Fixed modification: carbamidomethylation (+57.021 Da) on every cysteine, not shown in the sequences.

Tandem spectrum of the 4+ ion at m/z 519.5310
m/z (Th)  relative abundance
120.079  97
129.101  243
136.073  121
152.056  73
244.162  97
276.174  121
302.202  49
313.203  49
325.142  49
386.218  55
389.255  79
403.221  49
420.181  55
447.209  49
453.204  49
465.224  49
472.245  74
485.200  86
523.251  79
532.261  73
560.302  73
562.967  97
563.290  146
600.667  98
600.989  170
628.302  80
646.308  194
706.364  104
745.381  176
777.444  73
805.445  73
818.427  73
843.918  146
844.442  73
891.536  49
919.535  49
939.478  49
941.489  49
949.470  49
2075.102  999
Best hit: FKLPTDRVHVHVEEGSPK
ID confidence: 90%
Also possible: none
Elemental formula: C93H147N27O27; Calculated mass: 2074.0960 Da; Mass error: -0.5 ppm; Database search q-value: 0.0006; Neutral mass: 2074.095 Da; Order not shown by the fragments: F1-K2, P4-H11, G15-S16, P17-K18
Peaks accounted for:
- 2075.102: p
- 129.101: y(1)-18
- 646.308: y(6)
- 745.381: y(7)
- 843.918: y(15)^2
- 276.174: b(2)
- 706.364: PTDRVH internal
- 120.079: immonium F
- 244.162: y(2)
- 562.967: y(15)^3
- 628.302: y(6)-18
- 389.255: b(3)
- 844.442: b(14)^2

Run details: In terms of species, the sample is from Escherichia coli. Conditions of this sample: extract: phosphopeptide enrichment. Protein digestion was performed with trypsin. Data acquired on TripleTOF 5600.